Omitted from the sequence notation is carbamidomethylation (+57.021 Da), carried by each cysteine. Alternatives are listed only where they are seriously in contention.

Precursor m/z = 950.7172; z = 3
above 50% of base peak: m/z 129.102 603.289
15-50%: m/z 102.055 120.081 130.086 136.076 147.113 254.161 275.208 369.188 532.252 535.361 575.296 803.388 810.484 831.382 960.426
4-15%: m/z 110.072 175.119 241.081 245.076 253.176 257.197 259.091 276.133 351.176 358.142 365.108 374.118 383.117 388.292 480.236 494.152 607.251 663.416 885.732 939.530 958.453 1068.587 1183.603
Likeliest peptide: RPDYAPMES[+79.9663]S[+79.9663]DEEDEEFQFIKK, almost certain
PTMs: phosphorylation on S9 and phosphorylation on S10 | Molecular formula: C117H174N28O49P2S | Calculated mass: 2849.1180 Da | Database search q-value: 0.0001 | Protein match: Microfibrillar-associated protein 1 (MFAP1, P55081) | Protein positions: 44-65 | Species: Homo sapiens | Neutral mass: 2849.130 Da | Order not fixed by the main ion series: R1-P2, P6-M7, S9-E13, D14-E15
Ion assignments: 102.055 (imm. E); 120.081 (imm. F); 129.102 (y1-H2O+); 130.086 (y1-NH3+); 136.076 (imm. Y); 147.113 (y1+); 241.081 (EE-H2O internal); 245.076 (DE internal); 254.161 (b2+); 257.197 (y2-H2O+); 259.091 (EE internal); 275.208 (y2+); 276.133 (FQ internal); 351.176 (b3-H2O+); 358.142 (PME internal); 369.188 (b3+); 374.118 (DEE internal); 388.292 (y3+); 532.252 (b4+); 535.361 (y4+); 575.296 (a5+); 603.289 (b5+); 663.416 (y5+); 803.388 (a7+); 810.484 (y6+); 831.382 (b7+); 939.530 (y7+); 960.426 (b8+); 1183.603 (y9+)

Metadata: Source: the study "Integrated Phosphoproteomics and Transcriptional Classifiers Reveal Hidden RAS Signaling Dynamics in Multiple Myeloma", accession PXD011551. The biological source of the sample is Homo sapiens. Phosphoproteomics of human multiple myeloma cell lines to study RAS-related signaling. Here two lines, MM.1S and AMO-1, are profiled in three biological replicates each, label-free. Sample details: health: multiple myeloma; strain: MM.1S; extract: phosphopeptide enrichment (Fe3+-IMAC). Proteins were subjected to digestion with trypsin. MS/MS on Q Exactive Plus, fragmentation by HCD.